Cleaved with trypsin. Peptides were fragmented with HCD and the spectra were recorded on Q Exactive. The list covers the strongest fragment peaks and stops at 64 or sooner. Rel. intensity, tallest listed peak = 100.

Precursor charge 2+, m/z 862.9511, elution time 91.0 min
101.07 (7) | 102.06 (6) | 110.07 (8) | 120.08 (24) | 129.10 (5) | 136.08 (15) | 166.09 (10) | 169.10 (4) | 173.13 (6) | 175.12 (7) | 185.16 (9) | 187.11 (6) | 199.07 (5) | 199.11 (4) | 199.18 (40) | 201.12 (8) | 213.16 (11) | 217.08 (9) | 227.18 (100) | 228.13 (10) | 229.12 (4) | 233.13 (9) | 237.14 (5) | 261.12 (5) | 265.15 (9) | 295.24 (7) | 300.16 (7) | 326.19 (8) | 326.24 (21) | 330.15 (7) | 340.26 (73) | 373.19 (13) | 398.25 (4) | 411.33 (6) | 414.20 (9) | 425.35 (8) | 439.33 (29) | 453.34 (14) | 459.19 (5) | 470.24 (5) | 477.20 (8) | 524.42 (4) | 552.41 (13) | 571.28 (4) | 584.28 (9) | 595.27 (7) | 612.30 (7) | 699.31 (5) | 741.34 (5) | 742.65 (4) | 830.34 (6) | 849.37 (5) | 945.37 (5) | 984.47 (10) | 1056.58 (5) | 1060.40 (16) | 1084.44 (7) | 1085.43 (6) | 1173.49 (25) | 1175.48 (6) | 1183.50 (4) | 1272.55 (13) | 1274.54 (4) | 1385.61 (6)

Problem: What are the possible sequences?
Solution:
  ILLLVLDDMDNGSHVA - 0.99

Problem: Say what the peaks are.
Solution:
110.07 → immonium H
185.16 → int(LV-CO)
199.18 → a2
201.12 → int(LD-CO)
213.16 → int(LV)
227.18 → b2
229.12 → int(LD)
237.14 → int(HV)
326.19 → y3
326.24 → int(LLV)
340.26 → b3
425.35 → a4
439.33 → int(LLLV)
453.34 → b4
470.24 → y5
524.42 → a5
552.41 → b5
584.28 → y6
699.31 → y7
741.34 → y14-NH3²⁺
830.34 → y8
945.37 → y9
1060.40 → y10
1173.49 → y11
1272.55 → y12